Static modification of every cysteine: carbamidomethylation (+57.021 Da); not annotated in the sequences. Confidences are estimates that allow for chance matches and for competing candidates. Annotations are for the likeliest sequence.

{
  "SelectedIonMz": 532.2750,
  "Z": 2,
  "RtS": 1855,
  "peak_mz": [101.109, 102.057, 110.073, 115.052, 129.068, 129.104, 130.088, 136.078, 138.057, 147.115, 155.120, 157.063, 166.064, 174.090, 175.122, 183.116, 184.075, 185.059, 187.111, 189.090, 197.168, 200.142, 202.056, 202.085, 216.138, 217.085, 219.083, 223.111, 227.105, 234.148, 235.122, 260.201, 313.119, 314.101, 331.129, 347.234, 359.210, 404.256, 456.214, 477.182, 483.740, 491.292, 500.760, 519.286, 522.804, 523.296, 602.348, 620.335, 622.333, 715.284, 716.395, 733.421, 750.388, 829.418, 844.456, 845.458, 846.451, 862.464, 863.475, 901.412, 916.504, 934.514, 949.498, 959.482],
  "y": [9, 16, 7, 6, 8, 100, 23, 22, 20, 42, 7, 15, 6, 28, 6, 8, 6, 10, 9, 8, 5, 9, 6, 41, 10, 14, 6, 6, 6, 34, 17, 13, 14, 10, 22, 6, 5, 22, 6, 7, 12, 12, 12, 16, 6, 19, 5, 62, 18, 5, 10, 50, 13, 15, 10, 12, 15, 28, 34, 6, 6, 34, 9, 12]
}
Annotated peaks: 147.115 = y(1); 260.201 = y(2); 347.234 = y(3); 404.256 = y(4); 519.286 = y(5); 620.335 = y(6); 733.421 = y(7); 862.464 = y(8); 949.498 = y(9); 202.085 = b(2); 331.129 = b(3); 129.104 = y(1)-H2O; 130.088 = y(1)-NH3; 716.395 = y(7)-NH3; 844.456 = y(8)-H2O; 184.075 = b(2)-H2O; 185.059 = b(2)-NH3; 313.119 = b(3)-H2O; 314.101 = b(3)-NH3; 174.090 = a(2); 189.090 = SE-CO internal; 217.085 = SE internal; 101.109 = K immonium; 102.057 = E immonium
Interpretation: NSEITN[+0.9840]GSIK
Chance of being right: 99%
PTMs: deamidation on N6
Theoretical neutral mass: 1062.5193 Da
Error: +15.2 ppm
Share of listed intensity explained: 55%
Cleavages seen: 9 of 9
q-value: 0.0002
From protein: ABC transporter ATP-binding protein (oppD, A0A1D2K3E4)
Protein positions: 64-73
Species: Brochothrix thermosphacta
Neutral mass: 1062.535 Da

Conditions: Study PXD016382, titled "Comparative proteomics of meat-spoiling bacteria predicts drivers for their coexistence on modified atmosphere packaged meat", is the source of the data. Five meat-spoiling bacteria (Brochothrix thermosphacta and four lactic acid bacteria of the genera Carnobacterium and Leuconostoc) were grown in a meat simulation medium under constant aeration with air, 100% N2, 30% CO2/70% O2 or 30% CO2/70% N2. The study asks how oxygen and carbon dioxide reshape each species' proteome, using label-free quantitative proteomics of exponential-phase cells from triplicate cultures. The sample: material: bacterial cells; medium: meat simulation medium; time: exponential growth phase. The protease used was trypsin. The instrument in this experiment was Q Exactive HF-X; ions were fragmented by HCD.